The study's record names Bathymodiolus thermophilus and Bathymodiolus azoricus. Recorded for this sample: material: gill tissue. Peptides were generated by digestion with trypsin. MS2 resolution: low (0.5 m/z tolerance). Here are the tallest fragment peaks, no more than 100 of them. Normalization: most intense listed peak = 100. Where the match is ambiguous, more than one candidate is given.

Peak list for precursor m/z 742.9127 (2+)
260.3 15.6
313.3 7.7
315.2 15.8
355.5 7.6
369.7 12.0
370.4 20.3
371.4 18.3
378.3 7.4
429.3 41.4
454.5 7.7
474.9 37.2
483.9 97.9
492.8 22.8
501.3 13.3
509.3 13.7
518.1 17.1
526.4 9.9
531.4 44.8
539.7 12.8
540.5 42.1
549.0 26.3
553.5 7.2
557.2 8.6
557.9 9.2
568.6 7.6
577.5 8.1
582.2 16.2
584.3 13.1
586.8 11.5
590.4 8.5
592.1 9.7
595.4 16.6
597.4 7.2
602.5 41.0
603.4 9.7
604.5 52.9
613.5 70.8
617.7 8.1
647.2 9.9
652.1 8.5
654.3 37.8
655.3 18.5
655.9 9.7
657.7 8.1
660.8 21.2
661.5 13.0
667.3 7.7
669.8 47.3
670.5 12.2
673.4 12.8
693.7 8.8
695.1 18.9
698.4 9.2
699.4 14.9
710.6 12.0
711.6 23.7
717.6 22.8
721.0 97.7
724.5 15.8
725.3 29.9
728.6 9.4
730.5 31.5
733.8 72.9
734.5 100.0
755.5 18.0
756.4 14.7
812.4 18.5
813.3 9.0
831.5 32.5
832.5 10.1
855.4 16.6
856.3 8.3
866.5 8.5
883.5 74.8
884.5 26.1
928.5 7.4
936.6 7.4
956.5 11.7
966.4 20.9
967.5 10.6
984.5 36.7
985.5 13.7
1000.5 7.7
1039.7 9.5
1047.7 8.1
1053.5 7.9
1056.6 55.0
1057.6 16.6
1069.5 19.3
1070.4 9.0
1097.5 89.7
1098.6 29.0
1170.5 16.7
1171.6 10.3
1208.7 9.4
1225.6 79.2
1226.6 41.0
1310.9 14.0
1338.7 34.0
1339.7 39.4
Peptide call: TGRNPQTGATIQIK, probability 99%
Molecular formula: C62H109N21O21 | Error: +0.1 ppm | Explained intensity: 49% | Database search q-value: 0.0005 | Neutral mass: 1483.811 Da
Assigned peaks: 260.3 (y2); 315.2 (b3); 378.3 (b7^2); 429.3 (b4); 501.3 (y4); 509.3 (b5-17); 584.3 (y5-18); 602.5 (y5); 603.4 (y5 iso1); 613.5 (b12^2); 654.3 (b6); 655.3 (b6 iso1); 669.8 (b13^2); 673.4 (y6); 730.5 (y7); 733.8 (precursor-18^2); 755.5 (b7); 812.4 (b8); 813.3 (b8 iso1); 831.5 (y8); 832.5 (y8 iso1); 855.4 (a9); 866.5 (b9-17); 883.5 (b9); 884.5 (b9 iso1); 956.5 (a10); 966.4 (b10-18); 984.5 (b10); 985.5 (b10 iso1); 1056.6 (y10); 1057.6 (y10 iso1); 1097.5 (b11); 1098.6 (b11 iso1); 1170.5 (y11); 1171.6 (y11 iso1); 1208.7 (b12-17); 1225.6 (b12); 1226.6 (b12 iso1); 1338.7 (b13)